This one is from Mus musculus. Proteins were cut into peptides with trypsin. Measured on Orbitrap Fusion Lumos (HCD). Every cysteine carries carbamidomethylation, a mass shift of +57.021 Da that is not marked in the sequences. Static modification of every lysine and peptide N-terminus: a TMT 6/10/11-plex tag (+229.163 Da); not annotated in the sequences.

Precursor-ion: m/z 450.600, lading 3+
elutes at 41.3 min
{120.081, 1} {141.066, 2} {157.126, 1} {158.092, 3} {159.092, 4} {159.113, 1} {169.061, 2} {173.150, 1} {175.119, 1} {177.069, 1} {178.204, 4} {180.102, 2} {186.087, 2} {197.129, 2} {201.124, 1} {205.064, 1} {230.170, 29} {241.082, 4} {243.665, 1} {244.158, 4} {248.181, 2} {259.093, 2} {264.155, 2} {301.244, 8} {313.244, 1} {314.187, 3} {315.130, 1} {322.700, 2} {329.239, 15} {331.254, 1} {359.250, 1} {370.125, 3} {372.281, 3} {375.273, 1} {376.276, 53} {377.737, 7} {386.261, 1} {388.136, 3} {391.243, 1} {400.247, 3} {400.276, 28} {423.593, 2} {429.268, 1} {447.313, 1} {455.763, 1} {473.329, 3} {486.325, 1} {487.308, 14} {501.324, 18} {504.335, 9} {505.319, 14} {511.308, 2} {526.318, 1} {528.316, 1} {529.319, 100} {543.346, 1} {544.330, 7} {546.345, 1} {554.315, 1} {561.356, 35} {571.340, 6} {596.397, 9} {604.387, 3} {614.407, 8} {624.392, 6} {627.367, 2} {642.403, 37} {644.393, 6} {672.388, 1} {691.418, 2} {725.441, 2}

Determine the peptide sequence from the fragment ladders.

From precursor m/z 450.600 and charge 3+, the neutral mass comes to 1348.778 Da.

The y series is read from the C-terminus and starts from water plus a proton (19.018):
y1 376.276: +357.258 = K(+229.16)
y2 504.335: +128.059 = Q
y3 561.356: +57.021 = G
End of the y ladder to MH+: 788.43 = an unread stretch

b series, N-terminal end first, starting from the mass of a proton (1.007):
b1 329.239: +328.232 = V with the terminal +229.16
b2 400.276: +71.037 = A
b3 529.319: +129.043 = E
b4 642.403: +113.084 = L/I

The complement of y 561.356 lies 147.03 from b 642.403: M(+15.99)

VAELM(ox)GQK, calculated mass 1348.779 Da, is the peptide that was matched. The steps do not tell L from I, so the letters chosen there are not shown by the ladders.

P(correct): 0.99
Ions assigned: 529.319 = b3; 376.276 = y1; 642.403 = b4; 561.356 = y3; 230.170 = cleaved tag; 400.276 = b2; 501.324 = a3; 329.239 = b1; 487.308 = y2-NH3; 504.335 = y2; 614.407 = a4; 301.244 = a1; 544.330 = y3-NH3; 624.392 = b4-H2O; 644.393 = y4-CH4SO; 244.158 = y2-NH3++; 372.281 = a2; 158.092 = int. GQ-CO; 186.087 = int. GQ; 511.308 = b3-H2O; 725.441 = b5-CH4SO; 429.268 = parent-CH4SO+++; 543.346 = y3-H2O; 205.064 = int. M(ox)G; 486.325 = y2-H2O; 359.250 = y1-NH3; 177.069 = int. M(ox)G-CO